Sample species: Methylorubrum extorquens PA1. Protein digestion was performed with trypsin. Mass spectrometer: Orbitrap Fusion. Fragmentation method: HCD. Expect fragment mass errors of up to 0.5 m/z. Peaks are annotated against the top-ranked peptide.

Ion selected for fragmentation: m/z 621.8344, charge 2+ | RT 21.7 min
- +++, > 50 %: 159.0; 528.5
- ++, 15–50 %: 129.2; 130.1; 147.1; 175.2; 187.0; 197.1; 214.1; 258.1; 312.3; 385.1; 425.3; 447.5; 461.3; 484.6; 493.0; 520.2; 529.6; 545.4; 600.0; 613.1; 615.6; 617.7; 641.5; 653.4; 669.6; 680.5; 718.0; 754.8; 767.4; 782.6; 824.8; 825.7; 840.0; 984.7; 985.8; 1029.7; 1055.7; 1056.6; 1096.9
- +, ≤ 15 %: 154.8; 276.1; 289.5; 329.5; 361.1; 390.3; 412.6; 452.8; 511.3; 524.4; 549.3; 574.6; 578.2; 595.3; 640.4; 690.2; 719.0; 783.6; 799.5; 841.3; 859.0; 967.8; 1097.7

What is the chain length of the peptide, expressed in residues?
Number of residues: 11.

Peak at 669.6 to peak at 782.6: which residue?
With a residue mass of 113.1, leucine or isoleucine (L/I) matches the gap of 113.0.

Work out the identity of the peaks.
147.1 [y(1)], 276.1 [y(2)], 461.3 [y(4)], 574.6 [y(5)], 1029.7 [y(9)], 669.6 [b(6)], 782.6 [b(7)], 967.8 [b(9)], 129.2 [y(1)-H2O], 197.1 [b(2)-NH3], 613.1 [p-H2O(2+)], 783.6 [b(7) iso1]

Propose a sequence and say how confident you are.
GRPVC[Carbamidomethyl]VLGQEK (0.99)